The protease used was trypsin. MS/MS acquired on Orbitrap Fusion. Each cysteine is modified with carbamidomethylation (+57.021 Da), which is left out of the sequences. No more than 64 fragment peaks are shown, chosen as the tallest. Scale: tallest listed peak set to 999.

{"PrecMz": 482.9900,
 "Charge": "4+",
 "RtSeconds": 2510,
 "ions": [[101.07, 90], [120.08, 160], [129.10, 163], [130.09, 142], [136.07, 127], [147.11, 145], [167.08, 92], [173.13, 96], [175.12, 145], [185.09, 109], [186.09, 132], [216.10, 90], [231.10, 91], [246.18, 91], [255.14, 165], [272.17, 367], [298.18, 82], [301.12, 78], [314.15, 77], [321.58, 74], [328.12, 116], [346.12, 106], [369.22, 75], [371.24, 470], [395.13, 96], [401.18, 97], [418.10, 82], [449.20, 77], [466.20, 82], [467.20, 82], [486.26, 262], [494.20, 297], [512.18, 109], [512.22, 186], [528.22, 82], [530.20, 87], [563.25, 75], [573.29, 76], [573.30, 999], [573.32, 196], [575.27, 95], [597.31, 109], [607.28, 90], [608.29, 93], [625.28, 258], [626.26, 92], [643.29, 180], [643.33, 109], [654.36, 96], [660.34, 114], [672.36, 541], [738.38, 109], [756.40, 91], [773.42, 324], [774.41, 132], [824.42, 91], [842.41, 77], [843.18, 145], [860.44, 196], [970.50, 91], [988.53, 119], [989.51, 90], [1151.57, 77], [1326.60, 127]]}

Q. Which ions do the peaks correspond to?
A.
m/z 175.12: y1
m/z 272.17: y2
m/z 371.24: y3
m/z 573.30: y5
m/z 672.36: y6
m/z 860.44: y8
m/z 346.12: b3
m/z 530.20: b5
m/z 643.29: b6
m/z 255.14: y2-NH3
m/z 654.36: y6-H2O
m/z 970.50: y9-H2O
m/z 328.12: b3-H2O
m/z 625.28: b6-H2O
m/z 231.10: a2
m/z 216.10: internal QS
m/z 298.18: internal PSL
m/z 101.07: immonium Q

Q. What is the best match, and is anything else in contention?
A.
- EESPSLIGQQSTVSDVPR	99%

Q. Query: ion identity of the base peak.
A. Ion: y5. m/z: 573.30. Corresponds to the last 5 residues (SDVPR), charge 1+.

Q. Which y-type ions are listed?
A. y1, y2, y3, y5, y6 and y8.

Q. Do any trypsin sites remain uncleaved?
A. No missed cleavages.